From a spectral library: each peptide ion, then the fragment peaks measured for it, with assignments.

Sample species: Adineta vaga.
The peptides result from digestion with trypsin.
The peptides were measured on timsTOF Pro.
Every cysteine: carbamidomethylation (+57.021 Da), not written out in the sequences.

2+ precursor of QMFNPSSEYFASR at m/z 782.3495
(260.109 9%) b2
(262.123 10%)
(267.108 35%)
(364.127 34%)
(382.136 62%)
(407.178 15%) b3
(428.287 53%)
(449.216 31%)
(459.173 15%)
(467.227 11%)
(476.197 14%)
(477.211 32%)
(480.259 21%) y4
(495.221 37%)
(503.209 9%) b4-H2O
(504.195 15%) b4-NH3
(515.318 36%)
(521.219 25%) b4
(522.243 33%) y9²⁺
(534.232 8%)
(560.252 15%)
(561.249 21%)
(578.257 47%)
(596.271 30%)
(608.327 13%)
(643.318 14%) y5
(644.324 14%)
(650.327 9%)
(651.314 9%)
(660.320 19%)
(677.321 39%)
(678.335 20%)
(688.333 10%)
(695.337 21%)
(716.867 28%)
(735.406 41%)
(763.883 27%)
(764.872 12%)
(765.831 10%)
(772.379 58%)
(772.889 79%)
(773.342 54%) prec-H2O²⁺
(774.370 9%)
(784.414 13%)
(809.372 21%)
(826.365 10%)
(827.380 18%)
(859.393 21%) y7
(866.446 31%)
(867.445 48%)
(868.451 73%)
(885.403 17%)
(946.427 10%) y8
(965.516 20%)
(966.513 39%)
(1043.475 100%) y9
(1066.558 32%)
(1067.562 61%)
(1117.494 9%)
(1157.520 37%) y10
(1180.647 9%)
(1181.646 28%)
(1295.678 15%)
(1296.673 15%)
Confidence: 0.99

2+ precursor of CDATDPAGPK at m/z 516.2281
(230.060 8%)
(244.163 5%) y2
(248.071 4%) a2
(276.065 16%) b2
(277.048 3%)
(288.205 3%)
(301.186 16%) y3
(310.650 3%)
(319.106 7%) a3
(347.101 6%) b3
(349.095 6%)
(356.092 3%)
(370.190 3%) y8-NH3²⁺
(372.226 6%) y4
(385.122 3%)
(386.647 3%)
(402.149 3%)
(412.131 3%)
(413.716 3%)
(430.139 5%) b4-H2O
(438.202 4%)
(448.151 5%) b4
(451.267 3%)
(458.716 3%)
(468.794 3%)
(469.253 8%)
(469.279 100%) y5
(483.272 3%)
(487.185 3%)
(495.219 3%)
(498.218 3%)
(498.710 4%)
(498.767 3%)
(499.208 7%)
(501.756 4%)
(507.220 15%) prec-H2O²⁺
(507.729 6%)
(510.930 3%)
(513.232 5%)
(544.272 4%)
(545.168 5%) b5-H2O
(546.163 5%)
(566.292 3%) y6-H2O
(584.305 36%) y6
(585.263 4%)
(602.289 5%)
(610.289 4%)
(622.395 3%)
(628.265 3%)
(641.328 4%)
(685.353 67%) y7
(686.335 3%)
(715.375 5%)
(738.381 11%) y8-H2O
(756.389 88%) y8
(783.298 3%)
(847.375 3%)
(854.412 4%)
(855.388 3%)
(871.417 64%) y9
(874.425 5%)
(918.435 3%)
(944.375 3%)
(1005.489 4%)
Confidence: 0.99